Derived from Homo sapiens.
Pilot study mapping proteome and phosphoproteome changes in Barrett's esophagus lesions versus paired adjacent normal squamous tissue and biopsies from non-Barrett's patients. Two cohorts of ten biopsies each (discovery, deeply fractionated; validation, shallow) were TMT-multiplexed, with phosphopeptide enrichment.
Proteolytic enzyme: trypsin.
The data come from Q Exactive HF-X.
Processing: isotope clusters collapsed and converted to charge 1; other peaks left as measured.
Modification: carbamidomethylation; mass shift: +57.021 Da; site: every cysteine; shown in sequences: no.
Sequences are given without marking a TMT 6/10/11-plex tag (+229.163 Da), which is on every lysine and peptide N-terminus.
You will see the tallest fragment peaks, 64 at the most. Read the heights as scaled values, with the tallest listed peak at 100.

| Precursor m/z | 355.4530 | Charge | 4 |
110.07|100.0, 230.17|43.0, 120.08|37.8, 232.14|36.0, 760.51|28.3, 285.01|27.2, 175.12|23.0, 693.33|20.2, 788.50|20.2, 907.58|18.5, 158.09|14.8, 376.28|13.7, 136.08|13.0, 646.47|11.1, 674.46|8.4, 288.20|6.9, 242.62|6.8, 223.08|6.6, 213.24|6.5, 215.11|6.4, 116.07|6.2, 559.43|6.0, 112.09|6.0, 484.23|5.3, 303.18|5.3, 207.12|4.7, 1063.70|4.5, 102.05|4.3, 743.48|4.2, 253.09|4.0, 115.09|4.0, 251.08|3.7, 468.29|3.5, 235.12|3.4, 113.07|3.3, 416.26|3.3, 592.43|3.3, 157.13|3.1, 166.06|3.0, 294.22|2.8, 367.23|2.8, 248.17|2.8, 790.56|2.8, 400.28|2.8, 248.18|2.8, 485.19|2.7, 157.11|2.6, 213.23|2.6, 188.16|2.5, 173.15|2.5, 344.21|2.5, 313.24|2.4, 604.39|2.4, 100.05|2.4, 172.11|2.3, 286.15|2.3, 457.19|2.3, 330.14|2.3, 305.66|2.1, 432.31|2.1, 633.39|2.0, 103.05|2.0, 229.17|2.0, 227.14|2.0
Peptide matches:
1. KSNFHDGR, probability 0.99
Elemental formula: C56[13C]8H101N17[15N]2O17
Bonds covered: 6 of 7
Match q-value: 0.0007
Protein match: Formin-binding protein 1 (FNBP1, Q96RU3)
Protein's organism: Homo sapiens
Ion assignments: 110.07 [immonium H], 112.09 [immonium R-NH3], 120.08 [immonium F], 157.11 [y1-H2O], 158.09 [y1-NH3], 175.12 [y1], 215.11 [y2-NH3], 230.17 [tag ion], 232.14 [y2], 242.62 [y4 2+], 253.09 [int HD], 294.22 [b1 2+], 330.14 [y3-NH3], 468.29 [b4 2+], 484.23 [y4], 559.43 [a1], 646.47 [a2], 674.46 [b2], 760.51 [a3], 788.50 [b3]